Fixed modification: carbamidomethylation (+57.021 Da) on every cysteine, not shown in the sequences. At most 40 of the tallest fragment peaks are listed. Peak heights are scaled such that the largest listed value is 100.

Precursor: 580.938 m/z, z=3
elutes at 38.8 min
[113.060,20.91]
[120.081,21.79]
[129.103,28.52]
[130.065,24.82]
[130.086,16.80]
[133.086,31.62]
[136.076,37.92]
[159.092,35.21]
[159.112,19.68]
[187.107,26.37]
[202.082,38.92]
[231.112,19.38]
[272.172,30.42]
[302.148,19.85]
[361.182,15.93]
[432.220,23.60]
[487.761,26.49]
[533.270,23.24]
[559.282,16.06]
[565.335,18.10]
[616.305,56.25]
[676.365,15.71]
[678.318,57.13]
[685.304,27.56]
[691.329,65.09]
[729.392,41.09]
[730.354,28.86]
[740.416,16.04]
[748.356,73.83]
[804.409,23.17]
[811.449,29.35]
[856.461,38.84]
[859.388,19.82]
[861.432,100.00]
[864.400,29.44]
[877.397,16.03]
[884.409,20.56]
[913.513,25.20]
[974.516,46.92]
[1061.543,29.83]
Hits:
1. [Acetyl]-GPSHSLGWEGGTTAEGR - fairly confident, 90%
PTMs: acetylation on the N-terminus; Calculated mass: 1739.7863 Da; Intensity explained: 37%; Backbone bonds with an ion: 7 of 16; Measured neutral mass: 1739.792 Da; Stretches of unproven order: G1-G7, G11-T12, E15-R17
Fragment annotation:
159.092: imm W
302.148: b6-H2O(2+)
361.182: y3
432.220: y4
533.270: y5
616.305: y6-H2O
678.318: b7
691.329: y7
730.354: y8-H2O
748.356: y8
859.388: y9-H2O
864.400: b8
877.397: y9

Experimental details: Source species: Homo sapiens. The sample was digested using trypsin. Frag. method: HCD.